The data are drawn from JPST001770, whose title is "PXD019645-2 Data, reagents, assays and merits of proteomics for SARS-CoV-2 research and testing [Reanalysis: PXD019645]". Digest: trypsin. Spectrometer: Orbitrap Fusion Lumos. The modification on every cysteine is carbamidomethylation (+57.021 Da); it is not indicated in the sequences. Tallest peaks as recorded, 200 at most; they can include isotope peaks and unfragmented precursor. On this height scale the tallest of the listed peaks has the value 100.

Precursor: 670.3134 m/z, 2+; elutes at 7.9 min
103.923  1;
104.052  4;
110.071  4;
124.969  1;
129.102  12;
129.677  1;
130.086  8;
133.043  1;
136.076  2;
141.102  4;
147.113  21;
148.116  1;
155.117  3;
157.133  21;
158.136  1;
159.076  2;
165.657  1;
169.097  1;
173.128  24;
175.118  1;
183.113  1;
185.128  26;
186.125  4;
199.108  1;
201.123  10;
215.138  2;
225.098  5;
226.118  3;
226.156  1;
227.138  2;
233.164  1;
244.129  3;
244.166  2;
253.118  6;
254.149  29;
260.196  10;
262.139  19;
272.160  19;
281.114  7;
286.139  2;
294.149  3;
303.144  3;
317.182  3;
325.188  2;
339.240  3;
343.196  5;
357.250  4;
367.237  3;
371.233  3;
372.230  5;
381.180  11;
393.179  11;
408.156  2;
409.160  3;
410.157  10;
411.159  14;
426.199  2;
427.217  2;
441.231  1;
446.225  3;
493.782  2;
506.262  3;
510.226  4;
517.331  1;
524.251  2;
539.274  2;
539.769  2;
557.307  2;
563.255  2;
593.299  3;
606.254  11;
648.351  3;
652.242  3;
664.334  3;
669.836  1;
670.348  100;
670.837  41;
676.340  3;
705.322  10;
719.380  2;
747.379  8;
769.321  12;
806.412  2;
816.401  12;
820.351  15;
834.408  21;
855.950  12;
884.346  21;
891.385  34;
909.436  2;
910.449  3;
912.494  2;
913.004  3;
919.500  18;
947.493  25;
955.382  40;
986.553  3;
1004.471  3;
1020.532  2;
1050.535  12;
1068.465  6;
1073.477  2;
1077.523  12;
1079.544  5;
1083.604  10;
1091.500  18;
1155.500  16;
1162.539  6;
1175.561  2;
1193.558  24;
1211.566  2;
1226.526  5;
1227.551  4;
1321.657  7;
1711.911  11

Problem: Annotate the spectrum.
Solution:
| m/z | ion |
|---|---|
| 104.052 | M immonium |
| 129.102 | y_1-18 |
| 130.086 | y_1-17 |
| 133.043 | C(cam) immonium |
| 147.113 | y_1 |
| 148.116 | y_1 13C |
| 157.133 | a_2 |
| 158.136 | a_2 13C |
| 185.128 | b_2 |
| 244.166 | a_3 |
| 254.149 | b_3-18 |
| 272.160 | b_3 |
| 286.139 | internal-ADV |
| 294.149 | y_2 |
| 317.182 | y_3-64 |
| 343.196 | internal-ASIA |
| 367.237 | b_4-18 |
| 381.180 | y_3 |
| 446.225 | y_4-64 |
| 510.226 | y_4 |
| 606.254 | y_5-64 |
| 652.242 | y_5-18 |
| 705.322 | y_6-64 |
| 769.321 | y_6 |
| 820.351 | y_7-64 |
| 884.346 | y_7 |
| 891.385 | y_8-64 |
| 955.382 | y_8 |
| 1004.471 | y_9-64 |
| 1068.465 | y_9 |
| 1091.500 | y_10-64 |
| 1155.500 | y_10 |
| 1162.539 | y_11-64 |

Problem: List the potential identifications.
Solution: IASIADVCESM(+15.99)K, probability 99%

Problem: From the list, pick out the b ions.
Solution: b2 and b3.

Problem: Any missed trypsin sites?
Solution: The peptide contains none.

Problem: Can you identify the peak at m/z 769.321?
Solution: The identity of the m/z 769.321 peak is y_6: the last 6 residues (VCESMK), charge 1+.

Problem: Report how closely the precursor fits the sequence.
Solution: Calc. m/z 670.3152, error -2.8 ppm.